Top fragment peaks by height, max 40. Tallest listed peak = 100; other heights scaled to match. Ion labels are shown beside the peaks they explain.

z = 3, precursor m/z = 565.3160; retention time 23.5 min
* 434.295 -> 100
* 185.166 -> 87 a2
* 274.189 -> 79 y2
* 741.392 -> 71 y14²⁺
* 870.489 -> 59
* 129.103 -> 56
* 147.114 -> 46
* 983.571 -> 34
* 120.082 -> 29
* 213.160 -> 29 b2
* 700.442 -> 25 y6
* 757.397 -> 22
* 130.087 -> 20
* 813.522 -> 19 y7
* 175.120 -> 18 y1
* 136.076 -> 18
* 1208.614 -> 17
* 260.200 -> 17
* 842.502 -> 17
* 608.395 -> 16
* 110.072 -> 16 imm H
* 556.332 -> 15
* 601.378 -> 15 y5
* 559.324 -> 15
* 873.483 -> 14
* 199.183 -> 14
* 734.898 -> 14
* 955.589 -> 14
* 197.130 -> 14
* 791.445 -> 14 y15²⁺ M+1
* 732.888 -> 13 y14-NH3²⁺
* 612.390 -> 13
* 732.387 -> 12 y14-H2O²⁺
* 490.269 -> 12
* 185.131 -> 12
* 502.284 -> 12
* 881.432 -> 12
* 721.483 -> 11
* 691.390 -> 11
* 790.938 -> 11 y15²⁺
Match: LVSGGTDNHLVLVDVR, probability 0.90
Molecular formula: C73H124N22O24; Theoretical neutral mass: 1692.9159 Da; Precursor mass error: +6.1 ppm; Matched intensity: 39%; Bonds covered: 7 of 15; Source protein: Serine hydroxymethyltransferase (glyA, A0A8S0W6D0); Organism: Acididesulfobacillus acetoxydans; Precursor neutral mass: 1692.926 Da

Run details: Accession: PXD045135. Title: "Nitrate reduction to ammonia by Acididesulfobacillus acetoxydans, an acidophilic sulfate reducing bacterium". Biological source: Acididesulfobacillus acetoxydans. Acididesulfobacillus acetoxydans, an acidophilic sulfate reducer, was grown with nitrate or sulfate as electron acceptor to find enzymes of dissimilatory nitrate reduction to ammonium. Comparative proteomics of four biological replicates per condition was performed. Sample details: strain: DSM 29876; material: cells; medium: anoxic basal medium with glycerol and yeast extract; time: mid-exponential phase; treatment: sulfate as electron acceptor (20 mM sulfate). Digestion protease: trypsin. The spectra come from Orbitrap Exploris 480, and fragmentation was by HCD.